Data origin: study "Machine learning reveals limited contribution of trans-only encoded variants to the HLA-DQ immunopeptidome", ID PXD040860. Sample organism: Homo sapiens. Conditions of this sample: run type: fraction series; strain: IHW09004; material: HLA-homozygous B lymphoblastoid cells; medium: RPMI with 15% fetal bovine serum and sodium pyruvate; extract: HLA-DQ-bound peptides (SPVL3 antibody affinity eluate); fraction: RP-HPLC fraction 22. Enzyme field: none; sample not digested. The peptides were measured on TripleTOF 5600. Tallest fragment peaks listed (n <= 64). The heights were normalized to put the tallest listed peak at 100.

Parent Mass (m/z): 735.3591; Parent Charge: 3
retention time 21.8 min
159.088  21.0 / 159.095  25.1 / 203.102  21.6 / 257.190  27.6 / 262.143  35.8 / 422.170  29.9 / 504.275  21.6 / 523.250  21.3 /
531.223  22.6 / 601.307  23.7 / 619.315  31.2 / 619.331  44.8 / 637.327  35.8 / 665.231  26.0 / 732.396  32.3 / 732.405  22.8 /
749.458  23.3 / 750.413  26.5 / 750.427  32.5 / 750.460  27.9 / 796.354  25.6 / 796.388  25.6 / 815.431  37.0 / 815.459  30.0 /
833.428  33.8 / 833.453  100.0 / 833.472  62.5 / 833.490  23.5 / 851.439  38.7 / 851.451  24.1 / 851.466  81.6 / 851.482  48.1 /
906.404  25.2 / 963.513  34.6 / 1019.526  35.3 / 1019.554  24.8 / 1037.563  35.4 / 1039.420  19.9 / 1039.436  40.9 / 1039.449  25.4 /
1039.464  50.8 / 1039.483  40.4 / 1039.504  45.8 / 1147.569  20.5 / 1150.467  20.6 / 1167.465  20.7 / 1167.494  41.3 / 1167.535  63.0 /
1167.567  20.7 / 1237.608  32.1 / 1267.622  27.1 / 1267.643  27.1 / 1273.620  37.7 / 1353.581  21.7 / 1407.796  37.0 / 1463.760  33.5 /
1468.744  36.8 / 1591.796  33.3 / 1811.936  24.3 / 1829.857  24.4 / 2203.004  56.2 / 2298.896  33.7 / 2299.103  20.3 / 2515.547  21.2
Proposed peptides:
* HPSTLTLTWQDQYEELKD: 99%
Modifications: none | Calculated monoisotopic mass: 2203.0433 Da | Precursor mass error: +5.5 ppm | Intensity explained: 35% | Bonds covered: 9 of 17 | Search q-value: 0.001 | From protein: Interleukin-21 receptor (IL21R, Q9HBE5) | Location: 43-60 | Protein's organism: Homo sapiens | Measured neutral mass: 2203.055 Da | Order not shown by the fragments: H1-T6, D11-Q12, Y13-E14, K17-D18
Fragment matches: b8-H2O+ = 833.453, b8+ = 851.466, y9+ = 1167.535, y8+ = 1039.464, y2+ = 262.143, b6+ = 637.327, b9+ = 1037.563, b9-H2O+ = 1019.526, b6-H2O+ = 619.315, b7+ = 750.413, y6+ = 796.388, y7-H2O+ = 906.404, imm W = 159.095, b15+ = 1829.857, b7-H2O+ = 732.405, int(TWQD) = 531.223, y10+ = 1353.581, b4-H2O++ = 203.102, y4+ = 504.275, y9-NH3+ = 1150.467, b10-H2O+ = 1147.569